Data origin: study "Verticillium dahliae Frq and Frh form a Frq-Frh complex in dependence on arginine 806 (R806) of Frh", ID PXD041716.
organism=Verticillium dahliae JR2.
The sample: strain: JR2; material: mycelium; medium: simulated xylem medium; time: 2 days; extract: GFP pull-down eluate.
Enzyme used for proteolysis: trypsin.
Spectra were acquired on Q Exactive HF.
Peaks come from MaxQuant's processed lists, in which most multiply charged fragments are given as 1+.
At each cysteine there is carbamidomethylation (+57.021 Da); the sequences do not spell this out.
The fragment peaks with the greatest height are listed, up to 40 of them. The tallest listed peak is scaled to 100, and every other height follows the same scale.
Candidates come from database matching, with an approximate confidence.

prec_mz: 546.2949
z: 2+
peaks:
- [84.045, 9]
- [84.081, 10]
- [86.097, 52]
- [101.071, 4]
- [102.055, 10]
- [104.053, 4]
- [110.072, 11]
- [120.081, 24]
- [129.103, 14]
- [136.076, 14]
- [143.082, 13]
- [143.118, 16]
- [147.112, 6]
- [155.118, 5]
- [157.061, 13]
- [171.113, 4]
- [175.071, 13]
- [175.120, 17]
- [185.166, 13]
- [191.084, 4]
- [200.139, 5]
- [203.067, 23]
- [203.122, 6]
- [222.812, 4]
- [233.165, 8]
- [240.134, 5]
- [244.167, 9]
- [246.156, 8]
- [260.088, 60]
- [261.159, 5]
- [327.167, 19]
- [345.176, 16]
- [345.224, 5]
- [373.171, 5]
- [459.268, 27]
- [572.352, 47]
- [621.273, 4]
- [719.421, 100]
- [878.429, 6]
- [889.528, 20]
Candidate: SDGLFLNVAR
Confidence: confident
Other contenders: -
PTMs: none
Formula: C48H78N14O15
Precursor error: -1.7 ppm
Order not shown by the fragments: S1-D2
Interpreted peaks:
719.421 y6
260.088 b3
86.097 L/I immonium
572.352 y5
459.268 y4
120.081 F immonium
203.067 b2
889.528 y8
175.120 y1
143.118 internal GL-CO
345.176 a4
175.071 a2
233.165 internal LF-CO
246.156 y2
373.171 b4
261.159 internal LF
345.224 y3
171.113 internal GL